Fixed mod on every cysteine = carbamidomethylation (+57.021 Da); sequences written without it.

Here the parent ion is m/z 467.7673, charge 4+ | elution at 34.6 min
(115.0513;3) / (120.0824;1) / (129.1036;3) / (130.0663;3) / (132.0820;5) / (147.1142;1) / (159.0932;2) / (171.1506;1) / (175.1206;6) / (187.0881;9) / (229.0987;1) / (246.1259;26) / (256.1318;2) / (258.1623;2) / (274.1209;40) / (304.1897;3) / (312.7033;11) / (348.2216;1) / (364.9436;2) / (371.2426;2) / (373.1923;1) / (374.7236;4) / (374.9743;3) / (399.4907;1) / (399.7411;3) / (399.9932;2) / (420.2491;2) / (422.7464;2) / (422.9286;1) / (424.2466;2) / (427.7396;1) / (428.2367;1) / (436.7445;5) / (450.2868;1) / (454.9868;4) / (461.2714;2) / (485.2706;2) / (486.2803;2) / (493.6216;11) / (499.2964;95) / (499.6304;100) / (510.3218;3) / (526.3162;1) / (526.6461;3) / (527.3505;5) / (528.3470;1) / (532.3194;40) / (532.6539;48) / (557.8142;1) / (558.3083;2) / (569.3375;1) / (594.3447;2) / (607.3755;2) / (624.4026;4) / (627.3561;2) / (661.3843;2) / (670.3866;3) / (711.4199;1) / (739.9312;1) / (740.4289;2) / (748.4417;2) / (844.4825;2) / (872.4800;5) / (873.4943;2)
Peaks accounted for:
immonium F	120.0824
immonium W	159.0932
y1	175.1206
a2	246.1259
int. SAP	256.1318
b2	274.1209
y5-NH3++	304.1897
y5++	312.7033
y6++	348.2216
b3	373.1923
y13++++	374.7236
y13++++ isotope	374.9743
y14++++	399.4907
y8++	420.2491
y11+++	424.2466
int. PPVR	450.2868
y9-NH3++	485.2706
y13+++	499.2964
y13+++ isotope	499.6304
y4-NH3	510.3218
y4	527.3505
y14+++	532.3194
y14+++ isotope	532.6539
y10++	557.8142
y15+++	594.3447
y5-NH3	607.3755
y5	624.4026
y11-NH3++	627.3561
y13-NH3++	739.9312
y13-NH3++ isotope	740.4289
y13++	748.4417
Ranking:
* SWVPKRQFGSAPPVRR (secure, 99%)
Mods: none; Precursor mass error: +3.8 ppm; Intensity explained: 82%; From protein: Serine/threonine-protein kinase 40 (STK40, Q8N2I9); Residues: 397-412; Measured neutral mass: 1867.040 Da; Residues whose order the peaks leave open: P4-K5, Q7-F8, G9-S10, P13-R15

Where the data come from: Organism: Homo sapiens. Digestion of the proteins employed trypsin. Fragmentation technique: HCD.